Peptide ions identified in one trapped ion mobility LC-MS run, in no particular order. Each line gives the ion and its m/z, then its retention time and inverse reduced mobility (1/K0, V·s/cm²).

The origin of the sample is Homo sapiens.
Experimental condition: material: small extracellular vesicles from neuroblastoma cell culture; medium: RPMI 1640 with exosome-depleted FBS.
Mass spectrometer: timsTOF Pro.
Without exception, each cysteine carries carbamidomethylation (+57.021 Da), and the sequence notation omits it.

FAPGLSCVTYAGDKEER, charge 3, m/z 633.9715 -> 1/K0 0.890, RT 25.2 min
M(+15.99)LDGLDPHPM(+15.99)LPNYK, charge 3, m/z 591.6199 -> 1/K0 0.836, RT 29.6 min
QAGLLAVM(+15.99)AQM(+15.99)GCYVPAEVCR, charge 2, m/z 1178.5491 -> 1/K0 1.239, RT 36.6 min
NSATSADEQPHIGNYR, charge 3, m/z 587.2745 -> 1/K0 0.823, RT 14.8 min
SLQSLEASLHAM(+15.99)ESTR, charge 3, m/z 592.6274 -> 1/K0 0.827, RT 28.5 min
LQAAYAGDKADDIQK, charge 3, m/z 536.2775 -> 1/K0 0.824, RT 14.9 min
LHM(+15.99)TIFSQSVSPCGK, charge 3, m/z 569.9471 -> 1/K0 0.790, RT 22.0 min
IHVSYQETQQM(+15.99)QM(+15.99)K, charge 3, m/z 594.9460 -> 1/K0 0.790, RT 12.1 min
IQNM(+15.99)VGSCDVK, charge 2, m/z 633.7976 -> 1/K0 0.905, RT 11.8 min
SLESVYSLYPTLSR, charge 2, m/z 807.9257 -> 1/K0 1.028, RT 42.3 min
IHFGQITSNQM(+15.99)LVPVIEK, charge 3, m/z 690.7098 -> 1/K0 0.929, RT 37.3 min
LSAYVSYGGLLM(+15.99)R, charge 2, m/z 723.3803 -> 1/K0 1.010, RT 36.6 min
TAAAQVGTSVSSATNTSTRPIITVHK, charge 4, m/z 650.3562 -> 1/K0 0.922, RT 23.5 min
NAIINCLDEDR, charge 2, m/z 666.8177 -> 1/K0 0.942, RT 27.1 min
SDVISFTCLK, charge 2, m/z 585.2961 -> 1/K0 0.877, RT 34.6 min
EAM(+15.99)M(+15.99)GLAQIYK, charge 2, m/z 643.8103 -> 1/K0 0.917, RT 24.7 min
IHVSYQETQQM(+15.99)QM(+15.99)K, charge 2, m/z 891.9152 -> 1/K0 1.072, RT 12.1 min
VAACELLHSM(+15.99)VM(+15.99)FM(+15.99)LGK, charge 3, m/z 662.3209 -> 1/K0 0.877, RT 36.8 min
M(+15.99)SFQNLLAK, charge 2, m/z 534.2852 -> 1/K0 0.889, RT 28.5 min
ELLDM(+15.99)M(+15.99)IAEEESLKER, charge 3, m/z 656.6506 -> 1/K0 0.900, RT 29.9 min
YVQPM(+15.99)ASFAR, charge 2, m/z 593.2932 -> 1/K0 0.901, RT 19.4 min
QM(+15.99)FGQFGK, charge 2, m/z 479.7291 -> 1/K0 0.820, RT 18.2 min
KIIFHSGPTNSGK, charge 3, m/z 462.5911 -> 1/K0 0.784, RT 9.7 min
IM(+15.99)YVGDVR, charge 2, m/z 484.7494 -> 1/K0 0.844, RT 19.2 min
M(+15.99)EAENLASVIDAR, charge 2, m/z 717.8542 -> 1/K0 0.973, RT 31.8 min
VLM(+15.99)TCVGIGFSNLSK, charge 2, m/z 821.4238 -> 1/K0 1.070, RT 36.8 min
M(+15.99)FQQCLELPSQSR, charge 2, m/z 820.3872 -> 1/K0 1.056, RT 28.2 min
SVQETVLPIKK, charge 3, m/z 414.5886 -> 1/K0 0.733, RT 19.8 min
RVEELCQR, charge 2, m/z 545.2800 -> 1/K0 0.867, RT 9.5 min
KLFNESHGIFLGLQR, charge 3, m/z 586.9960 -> 1/K0 0.846, RT 32.0 min
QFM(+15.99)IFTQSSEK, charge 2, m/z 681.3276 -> 1/K0 0.948, RT 28.7 min
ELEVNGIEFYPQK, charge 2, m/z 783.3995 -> 1/K0 1.035, RT 38.0 min
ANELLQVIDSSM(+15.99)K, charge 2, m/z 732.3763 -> 1/K0 0.981, RT 37.5 min